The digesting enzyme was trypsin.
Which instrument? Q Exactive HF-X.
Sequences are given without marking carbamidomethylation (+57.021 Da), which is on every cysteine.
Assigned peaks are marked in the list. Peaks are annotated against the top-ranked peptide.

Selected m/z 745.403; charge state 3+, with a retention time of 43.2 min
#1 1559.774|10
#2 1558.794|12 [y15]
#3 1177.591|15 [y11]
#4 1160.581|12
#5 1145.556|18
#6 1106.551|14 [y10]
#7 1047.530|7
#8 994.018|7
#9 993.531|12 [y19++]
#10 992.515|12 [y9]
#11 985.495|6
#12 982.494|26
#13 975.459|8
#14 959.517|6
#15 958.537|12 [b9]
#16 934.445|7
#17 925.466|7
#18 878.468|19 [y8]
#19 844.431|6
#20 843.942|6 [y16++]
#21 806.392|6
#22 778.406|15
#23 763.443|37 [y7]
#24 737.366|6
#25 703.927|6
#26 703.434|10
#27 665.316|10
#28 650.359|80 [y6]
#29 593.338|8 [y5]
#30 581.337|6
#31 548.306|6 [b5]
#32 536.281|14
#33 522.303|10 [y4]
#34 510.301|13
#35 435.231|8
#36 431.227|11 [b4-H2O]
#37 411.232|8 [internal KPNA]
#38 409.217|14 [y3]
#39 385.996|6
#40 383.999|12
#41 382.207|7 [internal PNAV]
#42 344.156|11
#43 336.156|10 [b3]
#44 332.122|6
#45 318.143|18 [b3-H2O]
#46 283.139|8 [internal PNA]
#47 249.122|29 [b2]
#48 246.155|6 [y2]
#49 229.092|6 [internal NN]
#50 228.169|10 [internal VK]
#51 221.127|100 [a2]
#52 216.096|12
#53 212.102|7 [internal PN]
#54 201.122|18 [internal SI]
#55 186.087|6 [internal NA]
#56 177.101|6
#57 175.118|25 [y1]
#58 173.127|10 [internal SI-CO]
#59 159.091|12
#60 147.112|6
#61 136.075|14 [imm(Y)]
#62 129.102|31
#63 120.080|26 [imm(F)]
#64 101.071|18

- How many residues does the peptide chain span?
  It has 21 residues.

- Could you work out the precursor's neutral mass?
  Applying (m/z − 1.00728) × 3 yields 2233.187 Da.

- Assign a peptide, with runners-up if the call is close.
  TFSIVKPNAVANNDIGAIYAR - 99%

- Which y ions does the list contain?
  y1, y2, y3, y4, y5, y6, y7, y8, y9, y10, y11, y15, y16 and y19.

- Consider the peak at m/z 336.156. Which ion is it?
  m/z 336.156 = b3; the first 3 residues (TFS), charge 1+.

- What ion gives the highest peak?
  The peak at m/z 221.127 belongs to a2, i.e. the first 2 residues (TF), charge 1+, minus CO.